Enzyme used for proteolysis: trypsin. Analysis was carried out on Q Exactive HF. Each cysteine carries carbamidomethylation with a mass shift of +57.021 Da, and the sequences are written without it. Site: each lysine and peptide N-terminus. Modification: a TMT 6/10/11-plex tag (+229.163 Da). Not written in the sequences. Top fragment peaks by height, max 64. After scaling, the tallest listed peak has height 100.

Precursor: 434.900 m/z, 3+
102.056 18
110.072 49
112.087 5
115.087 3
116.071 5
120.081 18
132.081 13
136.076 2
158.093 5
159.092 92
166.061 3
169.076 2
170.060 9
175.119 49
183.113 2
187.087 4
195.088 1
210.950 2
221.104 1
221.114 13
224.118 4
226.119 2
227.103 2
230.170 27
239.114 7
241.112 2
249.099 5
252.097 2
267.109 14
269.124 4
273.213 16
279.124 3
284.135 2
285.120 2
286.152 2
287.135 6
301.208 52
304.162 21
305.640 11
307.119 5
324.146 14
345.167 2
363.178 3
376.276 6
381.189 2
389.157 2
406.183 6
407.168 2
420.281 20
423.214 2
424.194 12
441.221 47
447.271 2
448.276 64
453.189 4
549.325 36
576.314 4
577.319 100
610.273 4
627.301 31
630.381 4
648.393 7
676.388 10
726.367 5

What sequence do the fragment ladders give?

With m/z 434.900 and charge 3+, the precursor has a neutral mass of 1301.678 Da.

Reading the y ions from the C-terminus, with water plus a proton (19.018) as the start:
y1 175.119: +156.101 = R
y2 304.162: +129.043 = E
y3 441.221: +137.059 = H
y4 627.301: +186.080 = W
y5 726.367: +99.066 = V
What is left from the last y ion to MH+: 576.32 = a gap that this step does not resolve

The b series goes from the N-terminus, and its starting value is a proton (1.007):
b1 301.208: +300.201 = A with the terminal +229.16
b2 448.276: +147.068 = F
b3 577.319: +129.043 = E
b4 676.388: +99.069 = V

The matched sequence, AFEVWHER, has a theoretical mass of 1301.672 Da.

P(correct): 99%
Assignments: immonium E 102.056, immonium H 110.072, immonium R-NH3 112.087, immonium F 120.081, y1-NH3+ 158.093, immonium W 159.092, y1+ 175.119, y3++ 221.114, cleaved tag 230.170, internal-HE-CO 239.114, internal-HE-H2O 249.099, internal-HE 267.109, a1+ 273.213, y2-H2O+ 286.152, y2-NH3+ 287.135, b1+ 301.208, y2+ 304.162, y4-NH3++ 305.640, internal-WH 324.146, a2+ 420.281, y3-H2O+ 423.214, y3-NH3+ 424.194, y3+ 441.221, b2+ 448.276, internal-WHE 453.189, a3+ 549.325, b3+ 577.319, y4-NH3+ 610.273, y4+ 627.301, a4+ 648.393, b4+ 676.388, y5+ 726.367